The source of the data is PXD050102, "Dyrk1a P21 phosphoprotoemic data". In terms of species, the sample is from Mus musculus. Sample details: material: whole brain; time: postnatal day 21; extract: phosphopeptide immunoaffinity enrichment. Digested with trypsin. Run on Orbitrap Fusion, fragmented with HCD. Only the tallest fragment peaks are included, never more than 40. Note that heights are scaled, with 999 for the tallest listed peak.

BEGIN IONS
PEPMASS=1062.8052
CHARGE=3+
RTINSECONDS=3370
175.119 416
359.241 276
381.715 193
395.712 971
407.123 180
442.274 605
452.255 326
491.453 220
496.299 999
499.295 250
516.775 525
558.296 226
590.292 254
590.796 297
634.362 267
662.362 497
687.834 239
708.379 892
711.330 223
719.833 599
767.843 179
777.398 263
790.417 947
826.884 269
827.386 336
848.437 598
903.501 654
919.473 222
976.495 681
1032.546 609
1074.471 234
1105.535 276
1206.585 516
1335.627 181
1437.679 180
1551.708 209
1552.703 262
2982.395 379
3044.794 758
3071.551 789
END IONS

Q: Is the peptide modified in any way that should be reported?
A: Yes. Modification entry: a TMTpro tag on the N-terminus, oxidation on M7 and phosphorylation on S20.

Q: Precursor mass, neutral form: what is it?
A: Computed: 3185.394 Da. Method: (m/z − 1.00728) × 3.

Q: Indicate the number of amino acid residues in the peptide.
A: 26 residues long.

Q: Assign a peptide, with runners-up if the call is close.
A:
#1 [TMTpro]-HGYQLEM[Oxidation]GSDVDTETEGAAS[Phospho]PDHALR (99%)

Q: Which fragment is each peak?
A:
- y_1, 175.119
- y_3, 359.241
- b_4^2, 395.712
- int(M[Oxidation]GSD), 407.123
- b_1, 442.274
- b_5^2, 452.255
- y_4, 496.299
- b_2, 499.295
- b_6^2, 516.775
- b_7^2, 590.292
- b_7^2 M+1, 590.796
- a_3, 634.362
- b_3, 662.362
- y_6, 708.379
- b_10^2, 719.833
- y_7-98, 777.398
- b_4, 790.417
- b_12^2, 826.884
- b_12^2 M+1, 827.386
- y_8-98, 848.437
- b_5, 903.501
- y_9-98, 919.473
- y_10-98, 976.495
- b_6, 1032.546
- y_10, 1074.471
- y_11-98, 1105.535
- y_12-98, 1206.585
- y_13-98, 1335.627
- y_15-98, 1551.708
- y_15-98 M+1, 1552.703

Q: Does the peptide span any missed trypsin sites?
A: Missed sites: 0.

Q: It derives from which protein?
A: Teneurin-1 (Tenm1, Q9WTS4), residues 97 to 122.

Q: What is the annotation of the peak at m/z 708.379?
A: m/z 708.379 is assigned as y_6, that is, the last 6 residues (PDHALR), charge 1+.

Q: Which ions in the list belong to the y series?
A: y1, y3, y4, y6 and y10.